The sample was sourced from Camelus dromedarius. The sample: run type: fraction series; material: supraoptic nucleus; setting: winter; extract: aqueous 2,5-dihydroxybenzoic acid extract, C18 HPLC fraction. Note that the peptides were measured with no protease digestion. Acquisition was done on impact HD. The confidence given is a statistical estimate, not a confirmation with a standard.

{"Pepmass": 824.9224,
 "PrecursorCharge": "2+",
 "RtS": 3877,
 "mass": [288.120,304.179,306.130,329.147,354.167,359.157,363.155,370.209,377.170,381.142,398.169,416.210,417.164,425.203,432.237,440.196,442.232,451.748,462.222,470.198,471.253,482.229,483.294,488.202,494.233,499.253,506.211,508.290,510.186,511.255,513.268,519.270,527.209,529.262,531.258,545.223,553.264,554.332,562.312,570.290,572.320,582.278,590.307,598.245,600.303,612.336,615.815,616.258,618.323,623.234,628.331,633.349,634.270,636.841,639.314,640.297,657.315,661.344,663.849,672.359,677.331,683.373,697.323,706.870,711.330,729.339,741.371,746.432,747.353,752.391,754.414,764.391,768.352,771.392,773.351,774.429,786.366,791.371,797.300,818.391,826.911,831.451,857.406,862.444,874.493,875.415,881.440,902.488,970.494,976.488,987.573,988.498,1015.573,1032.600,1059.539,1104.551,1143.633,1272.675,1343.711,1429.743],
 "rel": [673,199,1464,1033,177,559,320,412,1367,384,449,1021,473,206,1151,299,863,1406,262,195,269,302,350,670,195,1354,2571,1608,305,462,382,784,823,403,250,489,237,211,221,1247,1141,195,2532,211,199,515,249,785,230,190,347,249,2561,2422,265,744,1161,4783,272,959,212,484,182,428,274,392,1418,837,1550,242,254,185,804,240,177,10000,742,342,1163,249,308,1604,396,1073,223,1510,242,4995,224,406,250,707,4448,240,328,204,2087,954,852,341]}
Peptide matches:
#1 RFQSAAIGALQEASEA, very strong
PTMs: none
Formula: C70H113N21O25
Monoisotopic mass: 1647.8216 Da
Intensity explained: 73%
Protein match: Histone H3 (Cadr_000019824, A0A5N4D610)
Location: 84-99
Taxon: Camelus dromedarius
Annotation: 306.130 is y(3), 377.170 is y(4), 506.211 is y(5), 634.270 is y(6), 747.353 is y(7), 818.391 is y(8), 875.415 is y(9), 988.498 is y(10), 1059.539 is y(11), 304.179 is b(2), 432.237 is b(3), 519.270 is b(4), 590.307 is b(5), 661.344 is b(6), 774.429 is b(7), 831.451 is b(8), 902.488 is b(9), 451.748 is b(9)++, 1015.573 is b(10), 508.290 is b(10)++, 1143.633 is b(11), 572.320 is b(11)++, 1272.675 is b(12), 636.841 is b(12)++, 1343.711 is b(13), 672.359 is b(13)++, 288.120 is y(3)-H2O, 359.157 is y(4)-H2O, 488.202 is y(5)-H2O, 616.258 is y(6)-H2O, 729.339 is y(7)-H2O, 857.406 is y(9)-H2O, 970.494 is y(10)-H2O, 628.331 is b(12)-NH3++, 663.849 is b(13)-NH3++, 706.870 is b(14)-H2O++, 771.392 is b(15)-H2O++, 562.312 is a(5), 633.349 is a(6), 746.432 is a(7), 874.493 is a(9), 987.573 is a(10), 329.147 is int QEA, 370.209 is int GALQ, 417.164 is int EASE, 442.232 is int ALQE